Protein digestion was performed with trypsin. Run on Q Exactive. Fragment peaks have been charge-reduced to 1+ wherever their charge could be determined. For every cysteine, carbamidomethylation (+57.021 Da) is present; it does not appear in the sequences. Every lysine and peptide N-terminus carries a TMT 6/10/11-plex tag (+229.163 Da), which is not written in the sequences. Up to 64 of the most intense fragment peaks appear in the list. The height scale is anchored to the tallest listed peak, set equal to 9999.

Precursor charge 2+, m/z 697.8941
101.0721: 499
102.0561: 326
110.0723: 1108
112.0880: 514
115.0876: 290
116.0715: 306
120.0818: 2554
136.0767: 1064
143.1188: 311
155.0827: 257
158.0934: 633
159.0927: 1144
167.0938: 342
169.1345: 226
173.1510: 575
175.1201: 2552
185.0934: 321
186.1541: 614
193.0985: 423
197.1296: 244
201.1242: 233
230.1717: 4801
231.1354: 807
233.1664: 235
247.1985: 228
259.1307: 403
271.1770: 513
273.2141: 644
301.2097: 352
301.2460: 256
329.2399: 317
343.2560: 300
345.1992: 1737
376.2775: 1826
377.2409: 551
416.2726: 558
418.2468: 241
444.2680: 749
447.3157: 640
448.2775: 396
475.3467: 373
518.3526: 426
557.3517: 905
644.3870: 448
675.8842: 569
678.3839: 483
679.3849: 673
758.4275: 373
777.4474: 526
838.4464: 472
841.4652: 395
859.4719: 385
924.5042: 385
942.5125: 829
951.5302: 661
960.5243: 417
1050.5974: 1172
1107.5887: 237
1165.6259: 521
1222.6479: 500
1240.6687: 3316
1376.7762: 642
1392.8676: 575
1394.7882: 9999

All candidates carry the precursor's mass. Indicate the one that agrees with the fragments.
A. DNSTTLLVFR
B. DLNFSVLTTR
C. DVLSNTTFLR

(C)
Matched b and y ion counts: 3 for A, 3 for B and 12 for C.

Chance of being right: 99%
Marked peaks: 1394.7882 p, 230.1717 cleaved tag, 120.0818 imm. F, 175.1201 y1, 345.1992 b1, 1050.5974 y9, 557.3517 b3, 942.5125 b7-H2O, 444.2680 b2, 951.5302 y8, 158.0934 y1-NH3, 416.2726 a2, 112.0880 imm. R-NH3, 271.1770 y2-NH3, 838.4464 y7, 644.3870 b4, 960.5243 b7, 841.4652 b6-H2O, 859.4719 b6, 758.4275 b5, 418.2468 y3-NH3, 1107.5887 b8